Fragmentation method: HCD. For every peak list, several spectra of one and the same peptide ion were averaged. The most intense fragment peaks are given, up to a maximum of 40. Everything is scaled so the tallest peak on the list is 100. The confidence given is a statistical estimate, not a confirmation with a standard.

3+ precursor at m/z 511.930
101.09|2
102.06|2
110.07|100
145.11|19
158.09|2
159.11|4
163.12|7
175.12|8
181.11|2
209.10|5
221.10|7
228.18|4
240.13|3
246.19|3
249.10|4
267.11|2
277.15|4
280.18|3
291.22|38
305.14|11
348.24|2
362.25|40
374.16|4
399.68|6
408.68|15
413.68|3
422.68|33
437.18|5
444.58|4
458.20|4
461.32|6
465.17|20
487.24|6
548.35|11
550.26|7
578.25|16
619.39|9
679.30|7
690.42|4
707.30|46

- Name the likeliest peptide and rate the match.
  [iTRAQ4plex]-C[Carbamidomethyl]C[Carbamidomethyl]LEHAASVAK[iTRAQ4plex]
Conf.: high

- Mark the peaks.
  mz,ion
291.22,y1
362.25,y2
461.32,y3
548.35,y4
619.39,y5
690.42,y6
305.14,b1
465.17,b2
578.25,b3
707.30,b4
422.68,b5++
458.20,b6++
413.68,b5-H2O++
277.15,a1
437.18,a2
550.26,a3
679.30,a4
181.11,HA-CO internal
209.10,HA internal
249.10,EH-H2O internal
267.11,EH internal
102.06,imm. E
110.07,imm. H
145.11,tag ion

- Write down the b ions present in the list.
  b1, b2, b3, b4, b5 and b6.

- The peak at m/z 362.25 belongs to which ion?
  That peak, m/z 362.25, is y2: the last 2 residues (AK), charge 1+.

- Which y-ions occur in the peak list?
  y1, y2, y3, y4, y5 and y6.

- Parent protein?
  Chaperonin 60 subunit beta 1, chloroplastic (CPN60B1, P21240), residues 559 to 569; number of other genes with the same peptide: 1.